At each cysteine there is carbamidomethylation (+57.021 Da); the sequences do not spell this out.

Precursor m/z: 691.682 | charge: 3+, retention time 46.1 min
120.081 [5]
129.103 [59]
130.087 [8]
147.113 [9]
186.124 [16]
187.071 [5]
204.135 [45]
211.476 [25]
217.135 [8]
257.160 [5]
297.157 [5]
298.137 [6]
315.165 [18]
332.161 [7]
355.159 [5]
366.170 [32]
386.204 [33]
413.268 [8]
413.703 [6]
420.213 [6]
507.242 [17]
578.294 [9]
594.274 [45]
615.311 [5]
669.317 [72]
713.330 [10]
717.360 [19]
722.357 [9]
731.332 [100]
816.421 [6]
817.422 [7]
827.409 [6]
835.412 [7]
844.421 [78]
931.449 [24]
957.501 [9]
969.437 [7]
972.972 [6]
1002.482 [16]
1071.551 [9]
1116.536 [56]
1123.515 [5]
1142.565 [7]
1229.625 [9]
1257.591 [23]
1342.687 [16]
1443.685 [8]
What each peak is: {"y1 +K": 147.113, "y2 +G": 204.135, "y4 +SE": 420.213, "y5 +S": 507.242, "y6 +S": 594.274, "y7 +H": 731.332, "y7^2": 366.170, "y8 +L": 844.421, "y9 +L": 957.501, "y10 +N": 1071.551, "y11 +A": 1142.565, "y12 +D": 1257.591, "y14 +SV": 1443.685, "y14^2": 722.357, "y19^2": 972.972, "b2 +KG": 186.124, "b3 +E": 315.165, "b4 +A": 386.204, "b7 +PFS": 717.360, "b8 +V": 816.421, "b9 +D": 931.449, "b10 +A": 1002.482, "b11 +N": 1116.536, "b12 +L": 1229.625, "b12^2": 615.311, "b13 +L": 1342.687, "b16^2 +HSS": 827.409, "y1-18": 129.103, "y1-17": 130.087, "y7-18": 713.330, "y8-18^2": 413.703, "y16-18^2": 835.412, "b3-18": 297.157, "b3-17": 298.137, "internal-GE": 187.071, "internal-PFS": 332.161, "internal-GEAP": 355.159, "Imm-F": 120.081}
Proposed peptide: KGEAPFSVDANLLHSSSEGK (0.99)
Mods: none
Calculated mass: 2072.0174 Da
Intensity explained: 84%
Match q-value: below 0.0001
Species: Brucella abortus
Neutral mass: 2072.024 Da
Order not shown by the fragments: P5-F6, S17-E18

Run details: Sample species: Brucella abortus. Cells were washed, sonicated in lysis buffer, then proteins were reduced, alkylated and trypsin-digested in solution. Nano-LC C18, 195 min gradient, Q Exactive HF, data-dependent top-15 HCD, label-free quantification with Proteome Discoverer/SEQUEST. The sample: strain: 104-M; material: cells. Cleaved with trypsin.